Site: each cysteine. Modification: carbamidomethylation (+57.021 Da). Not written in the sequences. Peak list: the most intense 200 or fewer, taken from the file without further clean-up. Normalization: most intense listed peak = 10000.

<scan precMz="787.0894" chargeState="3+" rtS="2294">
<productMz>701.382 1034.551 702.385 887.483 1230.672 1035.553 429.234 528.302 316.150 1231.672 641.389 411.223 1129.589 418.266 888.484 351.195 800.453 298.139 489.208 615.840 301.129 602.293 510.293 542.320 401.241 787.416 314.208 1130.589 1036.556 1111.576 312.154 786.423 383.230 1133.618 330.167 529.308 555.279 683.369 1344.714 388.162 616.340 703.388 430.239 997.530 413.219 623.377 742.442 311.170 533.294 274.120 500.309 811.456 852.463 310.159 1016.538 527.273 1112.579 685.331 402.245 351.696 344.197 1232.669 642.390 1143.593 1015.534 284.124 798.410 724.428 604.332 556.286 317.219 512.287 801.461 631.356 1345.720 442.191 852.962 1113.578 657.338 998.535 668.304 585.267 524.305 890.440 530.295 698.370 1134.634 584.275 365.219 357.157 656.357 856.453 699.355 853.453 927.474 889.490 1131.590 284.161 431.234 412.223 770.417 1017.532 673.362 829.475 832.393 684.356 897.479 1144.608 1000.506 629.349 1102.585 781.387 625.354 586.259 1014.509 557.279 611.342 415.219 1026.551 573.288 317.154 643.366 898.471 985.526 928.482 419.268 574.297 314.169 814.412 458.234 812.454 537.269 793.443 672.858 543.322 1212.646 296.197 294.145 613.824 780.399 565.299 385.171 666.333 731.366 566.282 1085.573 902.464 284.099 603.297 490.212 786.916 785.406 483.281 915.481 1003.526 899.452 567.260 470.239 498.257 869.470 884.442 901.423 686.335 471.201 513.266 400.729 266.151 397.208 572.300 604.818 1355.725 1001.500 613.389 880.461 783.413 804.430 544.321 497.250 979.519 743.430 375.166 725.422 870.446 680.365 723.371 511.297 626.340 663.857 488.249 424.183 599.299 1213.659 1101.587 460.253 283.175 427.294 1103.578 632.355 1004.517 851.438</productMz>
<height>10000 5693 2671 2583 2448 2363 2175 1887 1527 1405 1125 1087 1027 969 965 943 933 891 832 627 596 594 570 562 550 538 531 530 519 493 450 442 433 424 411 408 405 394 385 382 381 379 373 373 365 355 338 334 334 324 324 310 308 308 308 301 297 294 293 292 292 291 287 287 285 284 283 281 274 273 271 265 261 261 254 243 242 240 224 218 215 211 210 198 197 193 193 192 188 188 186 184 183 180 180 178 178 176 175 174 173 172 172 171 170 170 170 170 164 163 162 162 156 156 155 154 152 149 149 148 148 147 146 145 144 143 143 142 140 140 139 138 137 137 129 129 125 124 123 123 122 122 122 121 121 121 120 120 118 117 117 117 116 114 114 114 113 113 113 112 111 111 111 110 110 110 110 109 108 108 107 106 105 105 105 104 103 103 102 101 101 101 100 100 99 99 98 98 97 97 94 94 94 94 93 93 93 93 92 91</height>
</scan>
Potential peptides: {"VDTLVITSWNPVFSVPADTGLK": 0.99}
Chemical formula: C109H171N25O33 | Error: -0.3 ppm | Matched intensity: 77% | Backbone bonds with an ion: 16 of 21 | Order taken from the database: V1-T3, S8-W9, G20-K22
Fragment ions:
- int(SVP-H2O), 266.151
- int(SW), 274.120
- int(PAD), 284.124
- int(SVP), 284.161
- int(TLV-H2O), 296.197
- b3-H2O, 298.139
- int(WN), 301.129
- int(NPV), 311.170
- int(DTL-H2O), 312.154
- int(TLV), 314.208
- b3, 316.150
- b3 13C, 317.154
- y3, 317.219
- int(DTL), 330.167
- int(PVF), 344.197
- y7++, 351.195
- y7++ 13C, 351.696
- int(TSW-H2O), 357.157
- int(TSW), 375.166
- int(PADT), 385.171
- int(SWN), 388.162
- y8++, 400.729
- y4-NH3, 401.241
- y4-NH3 13C, 402.245
- b4-H2O, 411.223
- b4-H2O 13C, 412.223
- y4, 418.266
- y4 13C, 419.268
- int(TLVI), 427.294
- b4, 429.234
- b4 13C, 430.239
- int(PADTG), 442.191
- int(ITSW), 488.249
- int(TSWN), 489.208
- int(TSWN) 13C, 490.212
- int(WNPV), 497.250
- a5, 500.309
- b5-H2O, 510.293
- b5-H2O 13C, 511.297
- b5, 528.302
- b5 13C, 529.308
- int(PVFSV), 530.295
- y5, 533.294
- int(PADTGL), 555.279
- int(PADTGL) 13C, 556.286
- y6, 604.332
- a6, 613.389
- y12++, 615.840
- y12++ 13C, 616.340
- b6-H2O, 623.377
- b6, 641.389
- b6 13C, 642.390
- y13-H2O++, 663.857
- y13++, 672.858
- y13++ 13C, 673.362
- y7-H2O, 683.369
- y7-NH3, 684.356
- y7, 701.382
- y7 13C, 702.385
- y7 13C2, 703.388
- b7-H2O, 724.428
- b7, 742.442
- y8, 800.453
- y8 13C, 801.461
- b8-H2O, 811.456
- b8-H2O 13C, 812.454
- y9-H2O, 869.470
- y9, 887.483
- y9 13C, 888.484
- y9 13C2, 889.490
- b9-H2O, 997.530
- b9-H2O 13C, 998.535
- y10-H2O, 1016.538
- y10, 1034.551
- y10 13C, 1035.553
- y10 13C2, 1036.556
- a10, 1101.587
- b10-H2O, 1111.576
- b10-H2O 13C, 1112.579
- b10-H2O 13C2, 1113.578
- b10, 1129.589
- b10 13C, 1130.589
- b10 13C2, 1131.590
- y11, 1133.618
- y12, 1230.672
- y12 13C, 1231.672
- y12 13C2, 1232.669
- y13, 1344.714
- y13 13C, 1345.720

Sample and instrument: Sample: Myxococcus xanthus. Protease: trypsin. Instrument: Orbitrap Exploris 480, HCD.